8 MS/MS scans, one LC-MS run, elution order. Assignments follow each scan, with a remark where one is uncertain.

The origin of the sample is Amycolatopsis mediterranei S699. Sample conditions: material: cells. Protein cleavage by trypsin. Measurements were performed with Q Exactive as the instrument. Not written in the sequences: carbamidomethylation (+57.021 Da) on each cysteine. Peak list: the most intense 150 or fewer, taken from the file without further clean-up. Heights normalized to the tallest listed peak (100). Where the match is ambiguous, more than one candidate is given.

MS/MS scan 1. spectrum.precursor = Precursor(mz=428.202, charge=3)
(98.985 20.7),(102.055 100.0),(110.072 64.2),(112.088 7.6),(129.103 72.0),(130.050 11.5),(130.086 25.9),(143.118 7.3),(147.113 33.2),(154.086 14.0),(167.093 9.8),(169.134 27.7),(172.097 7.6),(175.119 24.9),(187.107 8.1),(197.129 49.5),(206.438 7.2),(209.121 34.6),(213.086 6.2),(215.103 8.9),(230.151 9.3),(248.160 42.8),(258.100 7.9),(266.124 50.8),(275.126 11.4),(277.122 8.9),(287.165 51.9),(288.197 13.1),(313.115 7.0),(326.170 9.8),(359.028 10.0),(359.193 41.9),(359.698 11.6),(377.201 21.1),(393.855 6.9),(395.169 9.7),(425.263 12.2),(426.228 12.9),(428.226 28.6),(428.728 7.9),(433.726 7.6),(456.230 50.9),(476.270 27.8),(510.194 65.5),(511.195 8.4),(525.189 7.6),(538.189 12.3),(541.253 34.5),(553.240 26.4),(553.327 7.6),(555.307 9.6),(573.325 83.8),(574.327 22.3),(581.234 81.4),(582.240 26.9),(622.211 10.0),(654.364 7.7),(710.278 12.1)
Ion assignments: nothing assigned
Interpretation: unassigned

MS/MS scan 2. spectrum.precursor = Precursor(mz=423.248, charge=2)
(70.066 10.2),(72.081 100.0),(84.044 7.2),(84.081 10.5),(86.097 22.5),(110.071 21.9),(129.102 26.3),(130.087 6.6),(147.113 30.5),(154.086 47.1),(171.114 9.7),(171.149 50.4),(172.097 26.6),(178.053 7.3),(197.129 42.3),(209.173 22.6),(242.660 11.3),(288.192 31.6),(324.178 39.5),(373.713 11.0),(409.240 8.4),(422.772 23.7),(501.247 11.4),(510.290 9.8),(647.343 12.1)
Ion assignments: 147.11 [y1], 409.24 [y3], 510.29 [y4], 647.34 [y5], 324.18 [y5(2+)], 373.71 [y6(2+)], 129.10 [y1-H2O], 130.09 [y1-NH3], 171.15 [a2], 501.25 [int VHTY], 72.08 [Imm-V], 84.08 [Imm-K-NH3], 110.07 [Imm-H]
Interpretation: VVHTYVK
Conf.: 90%
Next best: none in contention
Formula: C40H64N10O10
Share of listed intensity explained: 56%
Bonds covered: 5 of 6
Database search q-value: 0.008
Residues whose order the peaks leave open: Y5-V6

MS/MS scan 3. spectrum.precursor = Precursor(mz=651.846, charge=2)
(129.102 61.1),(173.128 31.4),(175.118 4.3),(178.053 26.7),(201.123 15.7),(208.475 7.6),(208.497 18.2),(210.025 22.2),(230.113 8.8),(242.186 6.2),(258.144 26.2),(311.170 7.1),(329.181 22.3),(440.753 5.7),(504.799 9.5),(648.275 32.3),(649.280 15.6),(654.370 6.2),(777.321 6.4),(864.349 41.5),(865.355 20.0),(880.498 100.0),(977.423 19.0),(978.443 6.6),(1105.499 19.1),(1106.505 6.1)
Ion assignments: nothing assigned
Interpretation: no reliable match

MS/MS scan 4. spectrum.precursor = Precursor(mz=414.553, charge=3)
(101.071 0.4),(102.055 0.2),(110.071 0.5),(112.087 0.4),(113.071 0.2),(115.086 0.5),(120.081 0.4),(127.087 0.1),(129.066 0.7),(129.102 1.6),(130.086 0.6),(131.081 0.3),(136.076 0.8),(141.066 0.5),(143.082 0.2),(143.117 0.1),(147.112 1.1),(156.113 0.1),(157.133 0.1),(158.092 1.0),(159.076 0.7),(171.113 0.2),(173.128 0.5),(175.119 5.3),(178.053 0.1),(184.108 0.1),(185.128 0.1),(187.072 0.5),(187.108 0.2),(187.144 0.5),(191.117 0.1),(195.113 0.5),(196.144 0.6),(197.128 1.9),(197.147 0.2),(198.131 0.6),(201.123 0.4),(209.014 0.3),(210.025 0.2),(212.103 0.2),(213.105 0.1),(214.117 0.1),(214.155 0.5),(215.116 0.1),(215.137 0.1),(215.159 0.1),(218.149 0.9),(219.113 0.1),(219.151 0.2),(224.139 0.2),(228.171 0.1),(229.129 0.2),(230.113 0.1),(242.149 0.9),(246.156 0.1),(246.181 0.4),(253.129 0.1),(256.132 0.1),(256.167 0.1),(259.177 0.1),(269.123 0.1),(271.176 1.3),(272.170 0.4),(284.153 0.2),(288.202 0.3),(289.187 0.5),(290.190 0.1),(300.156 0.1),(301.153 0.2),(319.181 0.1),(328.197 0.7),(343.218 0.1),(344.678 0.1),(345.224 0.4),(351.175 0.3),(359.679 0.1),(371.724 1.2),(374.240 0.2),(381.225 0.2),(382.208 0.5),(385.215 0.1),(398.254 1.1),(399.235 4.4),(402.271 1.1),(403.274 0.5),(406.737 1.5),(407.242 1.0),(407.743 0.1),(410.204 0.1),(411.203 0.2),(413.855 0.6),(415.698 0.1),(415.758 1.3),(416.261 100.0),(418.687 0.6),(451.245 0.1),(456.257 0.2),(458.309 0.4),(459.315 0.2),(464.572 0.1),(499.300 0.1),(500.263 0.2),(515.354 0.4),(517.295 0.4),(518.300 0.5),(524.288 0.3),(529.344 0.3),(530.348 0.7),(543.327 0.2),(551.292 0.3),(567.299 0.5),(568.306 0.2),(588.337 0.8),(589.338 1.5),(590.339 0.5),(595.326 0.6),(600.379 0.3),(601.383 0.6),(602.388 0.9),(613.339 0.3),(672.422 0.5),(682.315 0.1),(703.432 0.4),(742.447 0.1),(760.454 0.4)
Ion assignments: 175.12 [y1], 246.16 [y2], 345.22 [y3], 416.26 [y4], 158.09 [y1-NH3], 229.13 [y2-NH3], 328.20 [y3-NH3], 398.25 [y4-H2O], 399.24 [y4-NH3], 171.11 [a2], 300.16 [a3], 115.09 [int AA-CO], 143.08 [int AA], 159.08 [int AD-CO], 187.07 [int AD], 214.12 [int AAA], 102.06 [Imm-E], 112.09 [Imm-R-NH3]
Interpretation: TPEAAADAVAVAR
Conf.: 50%
Next best: none of these 50%
Likely interfering peptide: QIADLAAK/2 at m/z 415.24, with 147.11 [y1], 218.15 [y2], 242.15 [b2], 289.19 [y3], 402.27 [y4], 517.30 [y5], 588.34 [y6]

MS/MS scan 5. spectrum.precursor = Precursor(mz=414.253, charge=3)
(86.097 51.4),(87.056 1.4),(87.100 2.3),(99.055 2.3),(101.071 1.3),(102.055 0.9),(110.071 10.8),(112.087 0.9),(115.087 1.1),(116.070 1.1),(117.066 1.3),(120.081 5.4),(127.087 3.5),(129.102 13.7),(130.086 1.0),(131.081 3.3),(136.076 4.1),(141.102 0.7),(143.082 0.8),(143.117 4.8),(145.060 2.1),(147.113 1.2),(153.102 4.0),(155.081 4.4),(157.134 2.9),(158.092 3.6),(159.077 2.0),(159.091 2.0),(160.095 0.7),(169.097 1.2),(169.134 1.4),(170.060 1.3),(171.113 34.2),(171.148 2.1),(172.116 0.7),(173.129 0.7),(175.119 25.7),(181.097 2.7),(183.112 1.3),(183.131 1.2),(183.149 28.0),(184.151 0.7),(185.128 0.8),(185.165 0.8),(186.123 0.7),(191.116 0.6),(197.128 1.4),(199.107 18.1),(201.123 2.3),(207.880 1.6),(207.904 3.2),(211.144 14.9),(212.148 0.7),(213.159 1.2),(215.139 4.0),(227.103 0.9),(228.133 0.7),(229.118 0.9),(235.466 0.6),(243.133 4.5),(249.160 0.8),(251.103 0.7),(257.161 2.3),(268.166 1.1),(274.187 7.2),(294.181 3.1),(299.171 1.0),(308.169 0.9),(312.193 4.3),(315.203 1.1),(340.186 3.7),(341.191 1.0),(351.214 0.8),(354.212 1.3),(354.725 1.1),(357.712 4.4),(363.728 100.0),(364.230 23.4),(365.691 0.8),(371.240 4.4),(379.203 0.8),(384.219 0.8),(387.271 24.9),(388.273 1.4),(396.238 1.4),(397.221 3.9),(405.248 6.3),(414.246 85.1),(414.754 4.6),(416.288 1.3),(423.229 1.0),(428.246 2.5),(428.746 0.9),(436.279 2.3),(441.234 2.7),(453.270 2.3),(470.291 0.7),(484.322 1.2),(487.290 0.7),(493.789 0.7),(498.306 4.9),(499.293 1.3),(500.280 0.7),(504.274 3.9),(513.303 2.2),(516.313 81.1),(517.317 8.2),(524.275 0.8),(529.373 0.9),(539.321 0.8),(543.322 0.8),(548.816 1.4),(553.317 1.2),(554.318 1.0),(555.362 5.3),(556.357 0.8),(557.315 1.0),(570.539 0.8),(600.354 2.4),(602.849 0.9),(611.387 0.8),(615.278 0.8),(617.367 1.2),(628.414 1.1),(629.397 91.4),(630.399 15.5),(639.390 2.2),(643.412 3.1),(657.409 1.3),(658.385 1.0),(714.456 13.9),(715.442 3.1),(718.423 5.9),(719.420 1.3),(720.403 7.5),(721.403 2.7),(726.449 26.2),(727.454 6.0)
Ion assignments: nothing assigned
Interpretation: unidentified
Seems to contain ions of: TPLELVR/2 at m/z 414.25, with 175.12 [y1], 199.11 [b2], 274.19 [y2], 312.19 [b3], 387.27 [y3], 441.23 [b4], 516.31 [y4], 554.32 [b5], 629.40 [y5], 726.45 [y6]

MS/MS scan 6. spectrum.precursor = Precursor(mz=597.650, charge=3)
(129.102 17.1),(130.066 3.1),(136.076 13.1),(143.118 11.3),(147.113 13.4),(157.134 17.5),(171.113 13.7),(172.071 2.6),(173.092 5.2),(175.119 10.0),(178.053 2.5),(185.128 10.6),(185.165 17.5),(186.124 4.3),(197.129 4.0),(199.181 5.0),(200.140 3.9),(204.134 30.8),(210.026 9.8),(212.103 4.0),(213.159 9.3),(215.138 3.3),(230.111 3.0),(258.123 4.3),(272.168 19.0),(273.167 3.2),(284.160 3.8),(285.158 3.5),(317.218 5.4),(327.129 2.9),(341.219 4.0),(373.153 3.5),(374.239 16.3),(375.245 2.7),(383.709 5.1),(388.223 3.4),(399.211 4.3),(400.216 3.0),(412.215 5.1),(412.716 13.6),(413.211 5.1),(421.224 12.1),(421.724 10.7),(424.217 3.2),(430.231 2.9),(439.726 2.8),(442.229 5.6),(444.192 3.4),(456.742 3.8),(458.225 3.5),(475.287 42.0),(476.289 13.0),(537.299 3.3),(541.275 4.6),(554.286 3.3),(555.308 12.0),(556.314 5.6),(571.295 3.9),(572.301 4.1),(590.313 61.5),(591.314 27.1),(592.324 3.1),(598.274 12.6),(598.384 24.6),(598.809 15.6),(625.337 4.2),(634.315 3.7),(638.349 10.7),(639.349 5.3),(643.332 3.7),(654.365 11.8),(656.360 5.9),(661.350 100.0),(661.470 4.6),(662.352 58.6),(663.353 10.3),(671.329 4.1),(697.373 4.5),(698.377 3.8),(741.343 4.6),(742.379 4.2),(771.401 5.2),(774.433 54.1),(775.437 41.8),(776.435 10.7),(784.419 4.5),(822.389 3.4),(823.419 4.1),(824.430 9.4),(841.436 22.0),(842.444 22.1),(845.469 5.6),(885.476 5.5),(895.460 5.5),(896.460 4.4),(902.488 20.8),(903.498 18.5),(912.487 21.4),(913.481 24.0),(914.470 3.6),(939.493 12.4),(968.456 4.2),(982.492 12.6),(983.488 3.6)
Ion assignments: nothing assigned
Interpretation: no peptide assigned

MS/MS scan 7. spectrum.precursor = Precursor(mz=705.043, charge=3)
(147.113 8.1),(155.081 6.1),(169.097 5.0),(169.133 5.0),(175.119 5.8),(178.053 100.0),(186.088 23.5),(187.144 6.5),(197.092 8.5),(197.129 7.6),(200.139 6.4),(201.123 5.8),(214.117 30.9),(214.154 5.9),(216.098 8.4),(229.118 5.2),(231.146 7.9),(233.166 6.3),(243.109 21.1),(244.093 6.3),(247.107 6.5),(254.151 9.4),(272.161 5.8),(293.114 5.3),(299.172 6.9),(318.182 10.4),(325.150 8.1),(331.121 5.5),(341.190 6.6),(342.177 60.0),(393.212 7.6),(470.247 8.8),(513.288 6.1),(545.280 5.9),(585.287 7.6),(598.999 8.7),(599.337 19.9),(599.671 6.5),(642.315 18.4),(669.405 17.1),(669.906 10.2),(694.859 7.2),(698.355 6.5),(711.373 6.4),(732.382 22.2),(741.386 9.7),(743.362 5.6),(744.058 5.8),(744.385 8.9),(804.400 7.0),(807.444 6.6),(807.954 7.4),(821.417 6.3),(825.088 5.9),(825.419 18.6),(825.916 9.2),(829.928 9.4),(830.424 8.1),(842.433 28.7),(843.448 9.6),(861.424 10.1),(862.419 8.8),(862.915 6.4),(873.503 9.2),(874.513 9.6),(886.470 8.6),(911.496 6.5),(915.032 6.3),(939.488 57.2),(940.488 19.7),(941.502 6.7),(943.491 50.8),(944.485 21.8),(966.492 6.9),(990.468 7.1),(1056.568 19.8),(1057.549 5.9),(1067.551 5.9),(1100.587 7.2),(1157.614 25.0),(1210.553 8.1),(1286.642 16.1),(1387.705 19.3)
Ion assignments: nothing assigned
Interpretation: no confident match

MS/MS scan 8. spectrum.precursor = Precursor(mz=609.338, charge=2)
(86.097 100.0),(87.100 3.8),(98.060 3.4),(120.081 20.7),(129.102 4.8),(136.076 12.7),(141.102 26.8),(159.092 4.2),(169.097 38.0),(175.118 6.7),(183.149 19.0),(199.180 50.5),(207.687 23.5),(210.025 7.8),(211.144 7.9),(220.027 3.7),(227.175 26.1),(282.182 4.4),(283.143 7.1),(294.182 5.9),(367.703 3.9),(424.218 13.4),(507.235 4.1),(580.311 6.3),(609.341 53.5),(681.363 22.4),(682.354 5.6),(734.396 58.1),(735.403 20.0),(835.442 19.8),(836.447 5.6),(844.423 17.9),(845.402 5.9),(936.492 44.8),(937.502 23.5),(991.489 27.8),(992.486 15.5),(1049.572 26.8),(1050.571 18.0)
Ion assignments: 175.12 [y1], 734.40 [y5], 367.70 [y5(2+)], 835.44 [y6], 936.49 [y7], 1049.57 [y8], 169.10 [b2], 282.18 [b3], 507.24 [y3-NH3], 141.10 [a2], 183.15 [int PL-CO], 211.14 [int PL], 86.10 [Imm-L/I], 136.08 [Imm-Y], 159.09 [Imm-W], 87.10 [Imm-L/I iso1], 735.40 [y5 iso1], 836.45 [y6 iso1], 937.50 [y7 iso1], 1050.57 [y8 iso1]
Interpretation: APLTTPIWYR
Conf.: 95%
Next best: none in contention
Formula: C59H88N14O14
Share of listed intensity explained: 58%
Bonds covered: 5 of 9
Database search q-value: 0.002
Residues whose order the peaks leave open: A1-P2, P6-Y9
Likely interfering peptide: ILFYTGVNYK/2 at m/z 609.33, with 227.18 [b2], 424.22 [y3], 580.31 [y5], 844.42 [y7], 991.49 [y8]